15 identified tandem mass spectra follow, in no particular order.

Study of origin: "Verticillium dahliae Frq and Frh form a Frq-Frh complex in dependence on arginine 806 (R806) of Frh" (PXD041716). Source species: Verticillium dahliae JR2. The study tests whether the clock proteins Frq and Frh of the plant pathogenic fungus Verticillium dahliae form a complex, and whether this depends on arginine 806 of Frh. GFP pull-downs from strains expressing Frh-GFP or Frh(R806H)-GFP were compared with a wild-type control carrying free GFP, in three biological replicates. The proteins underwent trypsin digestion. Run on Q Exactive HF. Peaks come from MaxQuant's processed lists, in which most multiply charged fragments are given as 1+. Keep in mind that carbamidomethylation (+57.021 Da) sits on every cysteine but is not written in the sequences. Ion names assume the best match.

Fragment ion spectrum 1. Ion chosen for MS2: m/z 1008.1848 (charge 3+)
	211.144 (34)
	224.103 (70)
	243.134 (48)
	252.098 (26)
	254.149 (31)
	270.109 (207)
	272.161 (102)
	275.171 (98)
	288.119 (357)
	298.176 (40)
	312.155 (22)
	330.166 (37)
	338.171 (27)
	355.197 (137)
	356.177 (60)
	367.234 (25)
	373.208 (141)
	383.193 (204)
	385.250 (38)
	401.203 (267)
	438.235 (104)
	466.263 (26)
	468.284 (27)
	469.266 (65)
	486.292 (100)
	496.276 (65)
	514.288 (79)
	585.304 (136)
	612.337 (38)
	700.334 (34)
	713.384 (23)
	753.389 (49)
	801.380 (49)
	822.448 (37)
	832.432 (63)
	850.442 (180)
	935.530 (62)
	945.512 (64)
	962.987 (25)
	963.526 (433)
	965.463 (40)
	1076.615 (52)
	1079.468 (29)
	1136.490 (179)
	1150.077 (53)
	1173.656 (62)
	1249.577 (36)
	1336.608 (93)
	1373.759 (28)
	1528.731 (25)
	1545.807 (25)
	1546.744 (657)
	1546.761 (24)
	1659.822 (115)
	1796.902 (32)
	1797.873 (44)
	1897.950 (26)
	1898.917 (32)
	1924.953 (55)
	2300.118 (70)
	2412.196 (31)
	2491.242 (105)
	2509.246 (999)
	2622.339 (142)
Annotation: y3 at 275.171, y4 at 438.235, y5 at 585.304, y6 at 700.334, y7 at 801.380, y9 at 1079.468, y10 at 1136.490, y11 at 1249.577, y12 at 1336.608, y14 at 1546.744, y15 at 1659.822, y16 at 1796.902, y17 at 1897.950, y21^2+ at 1150.077, y22 at 2412.196, y23 at 2509.246, y24 at 2622.339, b3 at 288.119, b4 at 401.203, b5 at 514.288, y14-18 at 1528.731, y23-18 at 2491.242, b3-18 at 270.109, b4-18 at 383.193, b5-18 at 496.276, b18-17^2+ at 935.530, a4 at 373.208, a5 at 486.292, internal LP at 211.144, internal SAL-18 at 254.149, internal SAL at 272.161, internal PLS at 298.176, internal PLSIG at 468.284, internal PLSSVQ at 612.337
Peptide: ESALLPLSSVQTHLPLSIGDYTDFYAGK
Confidence: 99%
Other contenders: none in contention

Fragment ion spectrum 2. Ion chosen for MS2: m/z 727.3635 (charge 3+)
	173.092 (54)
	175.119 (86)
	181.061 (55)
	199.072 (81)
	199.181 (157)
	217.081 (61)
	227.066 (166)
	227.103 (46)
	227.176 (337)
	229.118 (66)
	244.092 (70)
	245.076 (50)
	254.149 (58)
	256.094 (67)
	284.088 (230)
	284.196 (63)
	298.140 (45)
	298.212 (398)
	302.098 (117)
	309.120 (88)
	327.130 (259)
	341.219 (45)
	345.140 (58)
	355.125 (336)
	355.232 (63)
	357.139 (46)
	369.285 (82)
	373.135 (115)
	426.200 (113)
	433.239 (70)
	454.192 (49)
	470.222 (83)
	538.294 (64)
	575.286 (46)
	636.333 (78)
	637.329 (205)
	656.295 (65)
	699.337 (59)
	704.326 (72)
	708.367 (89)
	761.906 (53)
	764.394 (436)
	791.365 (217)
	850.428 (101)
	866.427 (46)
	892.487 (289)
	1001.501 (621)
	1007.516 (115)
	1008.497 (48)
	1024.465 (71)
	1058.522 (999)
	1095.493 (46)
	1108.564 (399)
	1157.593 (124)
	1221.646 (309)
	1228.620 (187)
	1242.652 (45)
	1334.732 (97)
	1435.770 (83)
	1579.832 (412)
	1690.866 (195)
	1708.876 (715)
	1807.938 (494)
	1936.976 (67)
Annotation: y1 at 175.119, y4 at 538.294, y6 at 764.394, y7 at 892.487, y8 at 1007.516, y9 at 1108.564, y10 at 1221.646, y11 at 1334.732, y12 at 1435.770, y13^2+ at 761.906, y14 at 1579.832, y15 at 1708.876, y16 at 1807.938, b2 at 245.076, b3 at 302.098, b4 at 373.135, y15-18 at 1690.866, b2-18 at 227.066, b3-18 at 284.088, b4-18 at 355.125, b5-18 at 454.192, a2 at 217.081, a4 at 345.140, internal LL-28 at 199.181, internal PE at 227.103, internal LL at 227.176, internal VE at 229.118, internal DGA at 244.092, internal DKPE at 470.222
Peptide: EDGAVEGSTLLTDKPETYVR
Confidence: 99%
Other contenders: none in contention

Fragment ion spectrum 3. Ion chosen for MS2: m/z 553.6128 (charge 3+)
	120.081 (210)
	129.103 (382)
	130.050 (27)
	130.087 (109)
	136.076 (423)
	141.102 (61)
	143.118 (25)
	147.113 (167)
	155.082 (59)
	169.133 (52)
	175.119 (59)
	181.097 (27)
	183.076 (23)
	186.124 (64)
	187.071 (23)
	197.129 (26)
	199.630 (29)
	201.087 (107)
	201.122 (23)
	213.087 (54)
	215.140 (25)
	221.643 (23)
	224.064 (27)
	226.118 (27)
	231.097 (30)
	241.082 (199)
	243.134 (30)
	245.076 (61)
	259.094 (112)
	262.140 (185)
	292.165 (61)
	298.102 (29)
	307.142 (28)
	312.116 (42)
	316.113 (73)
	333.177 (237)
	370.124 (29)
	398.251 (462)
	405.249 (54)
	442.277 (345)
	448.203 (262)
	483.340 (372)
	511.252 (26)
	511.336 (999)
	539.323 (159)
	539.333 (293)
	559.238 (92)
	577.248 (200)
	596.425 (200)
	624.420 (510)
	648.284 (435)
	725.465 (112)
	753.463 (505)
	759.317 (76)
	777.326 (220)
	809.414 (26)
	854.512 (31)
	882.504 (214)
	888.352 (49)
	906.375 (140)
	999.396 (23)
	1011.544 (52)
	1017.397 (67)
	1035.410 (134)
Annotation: y1 at 147.113, y2 at 262.140, y3 at 333.177, y4 at 448.203, y5 at 577.248, y6 at 648.284, y7 at 777.326, y8 at 906.375, y9 at 1035.410, b3 at 398.251, b3^2+ at 199.630, b4 at 511.336, b5 at 624.420, b6 at 753.463, b7 at 882.504, b8 at 1011.544, y1-18 at 129.103, y1-17 at 130.087, y5-18 at 559.238, y7-18 at 759.317, y8-18 at 888.352, y9-18 at 1017.397, a4 at 483.340, a5 at 596.425, a6 at 725.465, a7 at 854.512, internal EA-18 at 183.076, internal DA at 187.071, internal EA at 201.087, internal LE-28 at 215.140, internal EE-28 at 231.097, internal EE-18 at 241.082, internal LE at 243.134, internal ED at 245.076, internal EE at 259.094, internal AED-18 at 298.102, internal AED at 316.113
Peptide: RLQLLEEEAEDADK
Confidence: 99%
Other contenders: none in contention

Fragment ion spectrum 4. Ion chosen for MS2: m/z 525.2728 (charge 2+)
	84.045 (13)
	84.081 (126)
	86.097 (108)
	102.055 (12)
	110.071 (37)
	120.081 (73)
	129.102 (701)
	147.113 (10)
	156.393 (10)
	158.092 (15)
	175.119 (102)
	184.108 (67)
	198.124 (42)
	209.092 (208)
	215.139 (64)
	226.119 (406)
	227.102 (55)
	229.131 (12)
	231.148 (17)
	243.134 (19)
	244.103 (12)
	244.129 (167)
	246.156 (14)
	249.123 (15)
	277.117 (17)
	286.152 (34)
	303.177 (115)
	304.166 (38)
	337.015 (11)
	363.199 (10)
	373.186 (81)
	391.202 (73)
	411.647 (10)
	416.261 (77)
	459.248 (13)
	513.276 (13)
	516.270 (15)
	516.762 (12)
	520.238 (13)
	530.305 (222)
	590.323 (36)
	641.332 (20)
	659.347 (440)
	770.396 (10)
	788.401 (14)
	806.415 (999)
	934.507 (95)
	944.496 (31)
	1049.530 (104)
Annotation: y1 at 175.119, y2 at 246.156, y3 at 303.177, y4 at 416.261, y5 at 530.305, y6 at 659.347, y7 at 806.415, y8 at 934.507, b2 at 244.129, b3 at 391.202, b4 at 520.238, y1-17 at 158.092, y2-17 at 229.131, y3-17 at 286.152, y5-17 at 513.276, y6-18 at 641.332, y7-18 at 788.401, y8-17^2+ at 459.248, b2-18 at 226.119, b2-17 at 227.102, b3-18 at 373.186, a3 at 363.199, p-18^2+ at 516.270, p-17^2+ at 516.762, p at 1049.530, internal FE-28 at 249.123, internal FE at 277.117, E-18 immonium at 84.045, K-17 immonium at 84.081, L/I immonium at 86.097, E immonium at 102.055, F immonium at 120.081
Peptide: DKFENLGAR
Confidence: 99%
Other contenders: none in contention

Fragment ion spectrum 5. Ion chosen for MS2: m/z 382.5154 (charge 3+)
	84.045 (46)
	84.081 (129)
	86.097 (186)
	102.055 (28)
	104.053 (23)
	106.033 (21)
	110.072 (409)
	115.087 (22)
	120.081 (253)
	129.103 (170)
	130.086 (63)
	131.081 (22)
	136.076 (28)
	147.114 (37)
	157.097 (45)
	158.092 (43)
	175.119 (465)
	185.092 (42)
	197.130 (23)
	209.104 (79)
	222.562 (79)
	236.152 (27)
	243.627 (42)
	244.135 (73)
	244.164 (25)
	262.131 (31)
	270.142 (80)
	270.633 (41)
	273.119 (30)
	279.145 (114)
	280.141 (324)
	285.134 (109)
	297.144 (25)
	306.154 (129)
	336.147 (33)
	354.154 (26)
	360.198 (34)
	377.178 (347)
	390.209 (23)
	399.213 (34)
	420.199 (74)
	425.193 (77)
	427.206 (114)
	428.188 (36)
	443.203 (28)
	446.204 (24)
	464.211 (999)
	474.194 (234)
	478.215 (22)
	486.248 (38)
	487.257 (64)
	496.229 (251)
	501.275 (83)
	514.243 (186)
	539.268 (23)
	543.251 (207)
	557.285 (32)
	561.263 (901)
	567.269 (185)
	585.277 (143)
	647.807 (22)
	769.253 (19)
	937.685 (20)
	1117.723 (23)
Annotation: y1 at 175.119, y3 at 377.178, y4 at 464.211, y5 at 561.263, b3 at 280.141, b4 at 427.206, b5 at 514.243, b6 at 585.277, y1-17 at 158.092, y2-17 at 273.119, y4-18 at 446.204, y5-18 at 543.251, y8-17^2+ at 425.193, b3-18 at 262.131, b5-18 at 496.229, b6-18 at 567.269, a2 at 115.087, a4 at 399.213, a5 at 486.248, a6 at 557.285, internal PS-28 at 157.097, internal PS at 185.092, internal AH at 209.104, internal HF at 285.134, internal AHFS at 443.203, H immonium at 110.072, F immonium at 120.081
Peptide: AAHFSAPSSDR
Confidence: 99%
Other contenders: none in contention

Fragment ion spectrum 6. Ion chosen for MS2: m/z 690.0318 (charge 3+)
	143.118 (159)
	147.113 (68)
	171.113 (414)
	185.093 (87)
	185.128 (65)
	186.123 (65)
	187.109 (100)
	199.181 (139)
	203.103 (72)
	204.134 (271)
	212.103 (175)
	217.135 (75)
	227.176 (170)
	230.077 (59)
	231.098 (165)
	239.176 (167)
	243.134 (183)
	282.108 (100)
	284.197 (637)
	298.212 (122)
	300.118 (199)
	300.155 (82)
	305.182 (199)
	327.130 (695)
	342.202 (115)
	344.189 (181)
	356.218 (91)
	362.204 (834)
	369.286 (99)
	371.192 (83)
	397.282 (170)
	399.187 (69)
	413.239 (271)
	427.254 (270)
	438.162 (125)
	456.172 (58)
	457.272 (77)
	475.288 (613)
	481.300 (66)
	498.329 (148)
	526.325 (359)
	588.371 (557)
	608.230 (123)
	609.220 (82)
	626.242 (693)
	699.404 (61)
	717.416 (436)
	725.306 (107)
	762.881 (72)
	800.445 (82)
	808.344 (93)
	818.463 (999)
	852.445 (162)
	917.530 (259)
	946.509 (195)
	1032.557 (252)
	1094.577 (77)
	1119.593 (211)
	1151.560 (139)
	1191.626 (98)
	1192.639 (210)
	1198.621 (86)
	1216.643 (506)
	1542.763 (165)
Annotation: y1 at 147.113, y2 at 204.134, y3 at 305.182, y4 at 362.204, y5 at 475.288, y6 at 588.371, y7 at 717.416, y8 at 818.463, y9 at 917.530, y10 at 1032.557, y11 at 1119.593, y12 at 1216.643, y15 at 1542.763, b2 at 171.113, b3 at 284.197, b4 at 397.282, b5 at 526.325, b8 at 852.445, b11 at 1151.560, y2-18 at 186.123, y2-17 at 187.109, y5-18 at 457.272, y7-18 at 699.404, y8-18 at 800.445, y15-18^2+ at 762.881, a2 at 143.118, a4 at 369.286, a5 at 498.329, internal PS at 185.093, internal AL at 185.128, internal LL-28 at 199.181, internal TE-28 at 203.103, internal PN at 212.103, internal LL at 227.176, internal ND at 230.077, internal TE at 231.098, internal LE at 243.134, internal DPS-18 at 282.108, internal ALL at 298.212, internal DPS at 300.118, internal PND at 327.130, internal LLE at 356.218, internal PSDV at 399.187, internal EIIG at 413.239, internal ALLE at 427.254, internal EPND at 456.172, internal PNDPSD at 626.242
Peptide: VALLEPNDPSDVTEIIGTGK
Confidence: 99%
Other contenders: none in contention

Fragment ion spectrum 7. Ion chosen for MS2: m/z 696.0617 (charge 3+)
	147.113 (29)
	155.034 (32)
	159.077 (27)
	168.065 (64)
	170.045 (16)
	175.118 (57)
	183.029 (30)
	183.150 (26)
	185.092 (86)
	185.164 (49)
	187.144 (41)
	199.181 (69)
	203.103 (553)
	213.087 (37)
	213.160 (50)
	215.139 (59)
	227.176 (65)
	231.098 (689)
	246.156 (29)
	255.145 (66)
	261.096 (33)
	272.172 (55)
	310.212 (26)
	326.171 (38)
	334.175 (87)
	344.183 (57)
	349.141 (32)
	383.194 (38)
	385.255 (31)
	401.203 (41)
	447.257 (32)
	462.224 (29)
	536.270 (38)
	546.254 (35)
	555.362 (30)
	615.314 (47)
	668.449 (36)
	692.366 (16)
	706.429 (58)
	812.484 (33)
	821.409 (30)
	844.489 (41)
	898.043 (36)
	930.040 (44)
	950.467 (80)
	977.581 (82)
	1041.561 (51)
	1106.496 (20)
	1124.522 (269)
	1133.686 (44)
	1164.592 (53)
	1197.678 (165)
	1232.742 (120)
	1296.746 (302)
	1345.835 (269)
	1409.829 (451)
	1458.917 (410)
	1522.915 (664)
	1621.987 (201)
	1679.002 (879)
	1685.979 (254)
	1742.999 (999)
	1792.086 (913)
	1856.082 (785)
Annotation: y1 at 175.118, y2 at 272.172, y3 at 385.255, y5 at 555.362, y6 at 668.449, y10 at 1197.678, y11 at 1296.746, y12 at 1409.829, y13 at 1522.915, y14 at 1685.979, y15 at 1742.999, y16 at 1856.082, b2 at 231.098, b3 at 344.183, b4 at 401.203, y2-17 at 255.145, y9-64 at 977.581, y10-64 at 1133.686, y11-64 at 1232.742, y12-64 at 1345.835, y13-64 at 1458.917, y14-64 at 1621.987, y15-64 at 1679.002, y16-64 at 1792.086, b2-18 at 213.087, b3-18 at 326.171, b4-18 at 383.194, b5-18 at 546.254, a2 at 203.103, internal LV-28 at 185.164, internal LL-28 at 199.181, internal LV at 213.160, internal LL at 227.176, internal VIP at 310.212, internal LGY at 334.175, internal LGYL at 447.257
Peptide: TELGYLLVRPM[Oxidation]EIAVIPR
Confidence: 99%
Other contenders: none in contention

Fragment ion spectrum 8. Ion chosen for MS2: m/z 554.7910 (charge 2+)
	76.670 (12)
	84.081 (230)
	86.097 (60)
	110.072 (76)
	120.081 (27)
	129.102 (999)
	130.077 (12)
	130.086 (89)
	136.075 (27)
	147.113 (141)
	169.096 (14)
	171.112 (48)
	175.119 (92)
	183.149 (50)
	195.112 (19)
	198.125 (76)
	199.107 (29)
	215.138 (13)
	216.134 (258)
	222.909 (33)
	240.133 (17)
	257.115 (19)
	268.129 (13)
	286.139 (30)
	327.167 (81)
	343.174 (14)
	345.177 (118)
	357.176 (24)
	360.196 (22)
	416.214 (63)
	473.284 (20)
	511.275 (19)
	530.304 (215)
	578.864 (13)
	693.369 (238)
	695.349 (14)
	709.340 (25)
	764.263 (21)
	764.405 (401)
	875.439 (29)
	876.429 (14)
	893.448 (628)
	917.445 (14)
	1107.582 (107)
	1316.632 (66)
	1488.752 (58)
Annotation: y1 at 175.119, y3 at 360.196, y4 at 473.284, y5 at 530.304, y6 at 693.369, y7 at 764.405, y8 at 893.448, y9^2+ at 511.275, b2 at 216.134, b3 at 345.177, b4 at 416.214, y3-17 at 343.174, y8-18 at 875.439, y8-17 at 876.429, b2-18 at 198.125, b2-17 at 199.107, b3-18 at 327.167, b9-17 at 917.445, internal GI at 171.112, K-17 immonium at 84.081, L/I immonium at 86.097, Y immonium at 136.075
Peptide: SKEAYGINAR
Confidence: 99%
Other contenders: none in contention

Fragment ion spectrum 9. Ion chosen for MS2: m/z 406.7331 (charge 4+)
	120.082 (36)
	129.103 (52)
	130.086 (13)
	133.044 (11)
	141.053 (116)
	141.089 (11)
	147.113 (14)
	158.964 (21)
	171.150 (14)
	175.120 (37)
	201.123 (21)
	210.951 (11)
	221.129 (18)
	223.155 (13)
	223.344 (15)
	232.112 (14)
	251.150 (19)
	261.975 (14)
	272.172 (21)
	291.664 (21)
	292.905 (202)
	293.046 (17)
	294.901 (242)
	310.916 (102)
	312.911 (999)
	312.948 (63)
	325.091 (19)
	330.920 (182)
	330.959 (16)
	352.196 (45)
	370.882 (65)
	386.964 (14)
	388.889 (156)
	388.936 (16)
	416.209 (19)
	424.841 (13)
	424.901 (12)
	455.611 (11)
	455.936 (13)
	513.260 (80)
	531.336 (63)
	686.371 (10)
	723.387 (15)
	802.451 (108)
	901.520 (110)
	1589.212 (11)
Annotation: y1 at 175.120, y4 at 531.336, y6^2+ at 352.196, y7 at 802.451, y8 at 901.520, y12^3+ at 455.611, b3 at 416.209, b4 at 513.260, b6 at 723.387, a1 at 133.044, a2 at 232.112
Peptide: CVRPPIVVGDISRR
Confidence: 99%
Other contenders: none in contention

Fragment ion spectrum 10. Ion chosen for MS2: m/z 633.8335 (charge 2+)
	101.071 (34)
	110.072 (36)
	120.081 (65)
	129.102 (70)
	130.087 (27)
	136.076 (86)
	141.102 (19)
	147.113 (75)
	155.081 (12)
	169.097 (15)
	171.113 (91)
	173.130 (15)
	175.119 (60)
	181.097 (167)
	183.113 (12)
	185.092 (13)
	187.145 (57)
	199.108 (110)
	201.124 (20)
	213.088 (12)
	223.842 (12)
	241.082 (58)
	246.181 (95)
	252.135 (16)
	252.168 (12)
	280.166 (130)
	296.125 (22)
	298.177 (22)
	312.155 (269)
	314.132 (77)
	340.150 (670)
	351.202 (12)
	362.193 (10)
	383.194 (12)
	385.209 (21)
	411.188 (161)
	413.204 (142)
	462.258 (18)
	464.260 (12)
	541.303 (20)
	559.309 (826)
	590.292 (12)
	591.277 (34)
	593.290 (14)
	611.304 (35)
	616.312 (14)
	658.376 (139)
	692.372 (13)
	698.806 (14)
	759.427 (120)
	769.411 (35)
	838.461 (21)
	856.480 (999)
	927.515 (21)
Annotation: y1 at 147.113, y2 at 246.181, y4 at 462.258, y5 at 559.309, y6 at 658.376, y7 at 759.427, y8 at 856.480, y9 at 927.515, y9^2+ at 464.260, b2 at 241.082, b3 at 340.150, b4 at 411.188, y1-18 at 129.102, y1-17 at 130.087, y5-18 at 541.303, y8-18 at 838.461, b6-18 at 591.277, a2 at 213.088, a3 at 312.155, a4 at 383.194, internal AP-28 at 141.102, internal AP at 169.097, internal VA at 171.113, internal TV-28 at 173.130, internal PT-18 at 181.097, internal TV-18 at 183.113, internal PS at 185.092, internal PT at 199.108, internal TV at 201.124, internal PTV-18 at 280.166, internal PSE-18 at 296.125, internal PTV at 298.177, internal PSE at 314.132, internal TVPS at 385.209, internal VPSE at 413.204, internal PTVPSE at 611.304, Q immonium at 101.071
Peptide: [Gln->pyro-Glu]-QEVAPTVPSEVK
Confidence: 99%
Other contenders: none in contention

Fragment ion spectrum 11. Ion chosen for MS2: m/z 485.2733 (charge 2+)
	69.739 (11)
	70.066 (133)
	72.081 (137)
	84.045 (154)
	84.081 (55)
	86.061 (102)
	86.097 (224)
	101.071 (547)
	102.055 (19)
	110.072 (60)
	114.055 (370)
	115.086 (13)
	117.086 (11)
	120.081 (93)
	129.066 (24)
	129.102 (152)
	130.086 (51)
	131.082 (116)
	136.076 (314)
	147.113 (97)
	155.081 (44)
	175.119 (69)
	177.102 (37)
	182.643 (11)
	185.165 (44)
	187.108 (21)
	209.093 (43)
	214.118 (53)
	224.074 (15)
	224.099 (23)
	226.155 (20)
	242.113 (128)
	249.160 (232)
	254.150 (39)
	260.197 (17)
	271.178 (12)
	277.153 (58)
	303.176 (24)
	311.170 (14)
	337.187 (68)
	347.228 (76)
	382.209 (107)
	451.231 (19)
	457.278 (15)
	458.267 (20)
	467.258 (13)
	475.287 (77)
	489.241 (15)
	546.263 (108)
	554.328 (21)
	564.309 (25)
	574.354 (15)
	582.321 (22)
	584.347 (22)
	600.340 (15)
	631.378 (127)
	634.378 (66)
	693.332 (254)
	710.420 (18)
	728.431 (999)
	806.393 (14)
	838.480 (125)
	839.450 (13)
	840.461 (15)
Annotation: y1 at 147.113, y2 at 260.197, y3 at 347.228, y4 at 475.287, y5 at 574.354, y6 at 631.378, y7 at 728.431, b1 at 114.055, b2 at 242.113, y1-18 at 129.102, y1-17 at 130.086, y4-18 at 457.278, y7-18 at 710.420, y8-18 at 838.480, a1 at 86.061, a2 at 214.118, a3 at 311.170, internal PG at 155.081, internal PGV at 254.150, internal QPGV at 382.209, internal PGVQSL at 582.321, P immonium at 70.066, V immonium at 72.081, Q-17 immonium at 84.045, K-17 immonium at 84.081, L/I immonium at 86.097, Q immonium at 101.071
Peptide: [Acetyl]-AQPGVQSLK
Confidence: 99%
Other contenders: none in contention

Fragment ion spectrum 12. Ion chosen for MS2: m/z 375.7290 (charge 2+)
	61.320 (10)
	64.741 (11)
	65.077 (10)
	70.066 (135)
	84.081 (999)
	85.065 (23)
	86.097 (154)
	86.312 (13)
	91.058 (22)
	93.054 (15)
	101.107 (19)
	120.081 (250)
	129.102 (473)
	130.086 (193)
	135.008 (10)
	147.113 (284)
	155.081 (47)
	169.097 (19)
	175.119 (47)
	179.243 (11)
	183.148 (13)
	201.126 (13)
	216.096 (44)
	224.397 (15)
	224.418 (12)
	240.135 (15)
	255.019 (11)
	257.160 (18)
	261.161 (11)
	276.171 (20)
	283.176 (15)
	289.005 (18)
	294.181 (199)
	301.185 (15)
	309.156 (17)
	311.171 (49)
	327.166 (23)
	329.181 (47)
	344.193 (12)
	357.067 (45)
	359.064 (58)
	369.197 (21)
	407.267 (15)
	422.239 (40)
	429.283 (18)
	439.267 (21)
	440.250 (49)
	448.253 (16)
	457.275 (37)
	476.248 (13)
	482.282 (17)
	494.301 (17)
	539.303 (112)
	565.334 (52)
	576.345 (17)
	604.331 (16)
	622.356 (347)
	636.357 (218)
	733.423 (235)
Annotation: y1 at 147.113, y2 at 294.181, y3 at 407.267, y4 at 494.301, y5 at 565.334, y6 at 622.356, b3 at 257.160, b4 at 344.193, b5 at 457.275, y1-18 at 129.102, y1-17 at 130.086, y2-18 at 276.171, b2-17 at 169.097, b3-17 at 240.135, b4-17 at 327.166, b5-18 at 439.267, b5-17 at 440.250, a1 at 101.107, a5 at 429.283, internal GAS at 216.096, internal GASL at 329.181, K-17 immonium at 84.081, L/I immonium at 86.097, F immonium at 120.081
Peptide: KGASLFK
Confidence: 99%
Other contenders: none in contention

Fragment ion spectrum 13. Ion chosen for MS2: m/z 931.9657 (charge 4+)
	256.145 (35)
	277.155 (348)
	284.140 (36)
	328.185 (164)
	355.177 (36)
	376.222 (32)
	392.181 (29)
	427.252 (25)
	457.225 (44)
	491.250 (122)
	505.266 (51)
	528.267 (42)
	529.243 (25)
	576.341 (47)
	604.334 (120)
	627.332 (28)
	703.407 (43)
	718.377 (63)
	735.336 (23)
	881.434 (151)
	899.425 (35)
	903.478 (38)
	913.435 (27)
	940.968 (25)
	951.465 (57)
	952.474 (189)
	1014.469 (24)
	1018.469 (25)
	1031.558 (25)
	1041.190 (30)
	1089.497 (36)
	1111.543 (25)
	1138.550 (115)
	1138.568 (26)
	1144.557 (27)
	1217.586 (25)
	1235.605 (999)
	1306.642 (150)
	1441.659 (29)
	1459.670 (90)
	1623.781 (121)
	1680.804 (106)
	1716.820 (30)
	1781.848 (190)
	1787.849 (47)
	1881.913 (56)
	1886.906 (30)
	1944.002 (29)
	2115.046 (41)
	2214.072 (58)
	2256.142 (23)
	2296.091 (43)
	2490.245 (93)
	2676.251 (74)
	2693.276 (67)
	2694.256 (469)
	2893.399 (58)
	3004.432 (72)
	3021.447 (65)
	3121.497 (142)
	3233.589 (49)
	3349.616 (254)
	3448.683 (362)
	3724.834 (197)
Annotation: y6 at 718.377, y7 at 881.434, y8 at 952.474, y9 at 1138.550, y10 at 1235.605, y11 at 1306.642, y14 at 1623.781, y15 at 1680.804, y16 at 1781.848, y17^2+ at 940.968, y21 at 2296.091, y25 at 2694.256, y27 at 2893.399, y31 at 3349.616, y32 at 3448.683, b2 at 277.155, b3 at 376.222, b4 at 491.250, b5 at 604.334, b6 at 703.407, b8 at 903.478, b16 at 1716.820, b18 at 1944.002, b22 at 2256.142, b24 at 2490.245, b29 at 3121.497, y10-18 at 1217.586, y25-18 at 2676.251, y28-18 at 3004.432, a5 at 576.341, p at 3724.834, internal PW-28 at 256.145, internal PW at 284.140, internal LVD at 328.185, internal APW at 355.177, internal VDLV at 427.252
Peptide: YLVDLVEAKPTAEGDDKVTGPGYAPWAYNKEEAK
Confidence: 99%
Other contenders: none in contention

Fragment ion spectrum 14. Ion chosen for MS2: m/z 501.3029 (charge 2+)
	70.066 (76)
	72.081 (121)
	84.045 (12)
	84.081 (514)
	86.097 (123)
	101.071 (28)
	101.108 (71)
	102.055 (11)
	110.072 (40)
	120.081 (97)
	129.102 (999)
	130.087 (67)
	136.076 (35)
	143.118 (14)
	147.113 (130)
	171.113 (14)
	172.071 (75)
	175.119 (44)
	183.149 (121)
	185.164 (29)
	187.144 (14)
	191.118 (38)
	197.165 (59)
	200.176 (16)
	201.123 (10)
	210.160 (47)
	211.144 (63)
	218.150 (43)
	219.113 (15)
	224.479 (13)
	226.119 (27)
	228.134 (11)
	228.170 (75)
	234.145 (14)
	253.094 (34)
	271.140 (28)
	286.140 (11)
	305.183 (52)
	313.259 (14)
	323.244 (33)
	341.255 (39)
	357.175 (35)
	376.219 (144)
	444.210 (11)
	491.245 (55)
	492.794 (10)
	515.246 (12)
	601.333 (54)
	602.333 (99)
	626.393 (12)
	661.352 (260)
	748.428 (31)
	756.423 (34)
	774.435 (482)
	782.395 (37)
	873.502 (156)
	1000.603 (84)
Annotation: y1 at 147.113, y2 at 218.150, y3 at 305.183, y4 at 376.219, y5 at 491.245, y7 at 661.352, y8 at 774.435, y9 at 873.502, b2 at 228.170, b3 at 341.255, b6 at 626.393, y1-18 at 129.102, y1-17 at 130.087, y2-17 at 201.123, y8-18 at 756.423, b2-18 at 210.160, b2-17 at 211.144, b3-18 at 323.244, a1 at 101.108, a2 at 200.176, a3 at 313.259, p-17^2+ at 492.794, internal IG-28 at 143.118, internal IG at 171.113, internal GID at 286.140, internal GIDA at 357.175, V immonium at 72.081, K-17 immonium at 84.081, L/I immonium at 86.097
Peptide: KVIGIDASAK
Confidence: 99%
Other contenders: none in contention

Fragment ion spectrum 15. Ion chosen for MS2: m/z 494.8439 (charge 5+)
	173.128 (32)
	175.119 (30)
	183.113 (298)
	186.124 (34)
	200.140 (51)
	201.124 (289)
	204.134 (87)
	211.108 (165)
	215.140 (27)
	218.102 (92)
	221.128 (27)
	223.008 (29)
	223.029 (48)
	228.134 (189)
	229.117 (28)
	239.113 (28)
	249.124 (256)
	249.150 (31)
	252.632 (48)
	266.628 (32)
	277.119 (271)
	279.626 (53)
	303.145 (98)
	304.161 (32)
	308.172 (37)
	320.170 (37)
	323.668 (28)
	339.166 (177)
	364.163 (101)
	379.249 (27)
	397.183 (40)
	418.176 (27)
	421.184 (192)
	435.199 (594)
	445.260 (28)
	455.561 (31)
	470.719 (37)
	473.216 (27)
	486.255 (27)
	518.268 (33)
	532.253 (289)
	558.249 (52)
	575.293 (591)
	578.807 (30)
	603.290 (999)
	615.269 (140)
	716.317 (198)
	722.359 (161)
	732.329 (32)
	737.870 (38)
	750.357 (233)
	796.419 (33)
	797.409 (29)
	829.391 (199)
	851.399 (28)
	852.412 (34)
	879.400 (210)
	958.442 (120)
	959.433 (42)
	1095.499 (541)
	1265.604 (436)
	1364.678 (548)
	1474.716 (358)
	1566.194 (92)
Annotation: y2 at 204.134, y3 at 364.163, y4 at 421.184, y5 at 558.249, y5^2+ at 279.626, y6 at 615.269, y7 at 716.317, y8 at 829.391, y9 at 958.442, y10 at 1095.499, y12 at 1265.604, y13 at 1364.678, y13^3+ at 455.561, y15^2+ at 796.419, b2 at 320.170, b3 at 435.199, b3^2+ at 218.102, b4 at 532.253, b4^2+ at 266.628, b5 at 603.290, b6 at 750.357, b7 at 879.400, y2-18 at 186.124, y9-18^2+ at 470.719, y14-18 at 1474.716, y14-18^2+ at 737.870, y16-17^2+ at 852.412, b2-17 at 303.145, b3-17 at 418.176, a5 at 575.293, a6 at 722.359, a7 at 851.399, internal VQ-28 at 200.140, internal EV-28 at 201.124, internal EV-18 at 211.108, internal LT at 215.140, internal VQ at 228.134, internal EV at 229.117, internal FE-28 at 249.124, internal FE at 277.119, internal GLH at 308.172
Peptide: YRDPAFEVQVGLHELTGHGCGK
Confidence: 99%
Other contenders: none in contention